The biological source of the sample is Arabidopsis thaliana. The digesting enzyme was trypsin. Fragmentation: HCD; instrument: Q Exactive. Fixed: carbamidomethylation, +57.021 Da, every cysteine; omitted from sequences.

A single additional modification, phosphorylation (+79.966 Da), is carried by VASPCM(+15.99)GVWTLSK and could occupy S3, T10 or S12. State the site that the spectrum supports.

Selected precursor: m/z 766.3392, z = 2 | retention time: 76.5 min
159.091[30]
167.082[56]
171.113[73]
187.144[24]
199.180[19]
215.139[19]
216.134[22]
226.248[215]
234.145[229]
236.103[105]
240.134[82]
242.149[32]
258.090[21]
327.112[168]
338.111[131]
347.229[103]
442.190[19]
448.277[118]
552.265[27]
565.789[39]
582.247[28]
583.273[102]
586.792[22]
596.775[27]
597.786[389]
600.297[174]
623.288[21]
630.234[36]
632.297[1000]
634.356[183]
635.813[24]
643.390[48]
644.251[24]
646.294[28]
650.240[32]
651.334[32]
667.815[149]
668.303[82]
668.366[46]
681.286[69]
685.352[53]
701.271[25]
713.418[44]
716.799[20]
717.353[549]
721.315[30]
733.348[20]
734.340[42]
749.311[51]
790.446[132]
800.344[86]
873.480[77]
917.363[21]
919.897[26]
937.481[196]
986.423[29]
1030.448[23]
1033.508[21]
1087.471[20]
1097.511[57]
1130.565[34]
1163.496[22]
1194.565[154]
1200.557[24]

It is S3, and not T10, that fits y10 2+ at 597.786, y5 at 634.356 and y8 at 937.481. y2 at 234.145, y10 2+ at 597.786 and y8 at 937.481 will fit S3 but will not fit S12. Answer: S3 (VAS(+79.97)PCM(+15.99)GVWTLSK).

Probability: 99%
Peaks accounted for:
- 234.145: y2
- 347.229: y3
- 448.277: y4
- 634.356: y5
- 790.446: y7
- 937.481: y8
- 1097.511: y9
- 1194.565: y10
- 597.786: y10 2+
- 681.286: y11 2+
- 716.799: y12 2+
- 171.113: b2
- 338.111: b3
- 216.134: y2-H2O
- 873.480: y8-CH4SO
- 1033.508: y9-CH4SO
- 1130.565: y10-CH4SO
- 565.789: y10-CH4SO 2+
- 632.297: y11-H3PO4 2+
- 667.815: y12-H3PO4 2+
- 240.134: b3-H3PO4
- 644.251: b6-H3PO4
- 701.271: b7-H3PO4
- 800.344: b8-H3PO4
- 986.423: b9-H3PO4
- 1087.471: b10-H3PO4
- 1200.557: b11-H3PO4
- 717.353: p-H3PO4 2+
- 734.340: p-CH4SO 2+
- 187.144: TL-CO internal
- 215.139: TL internal
- 258.090: PC internal
- 159.091: immonium W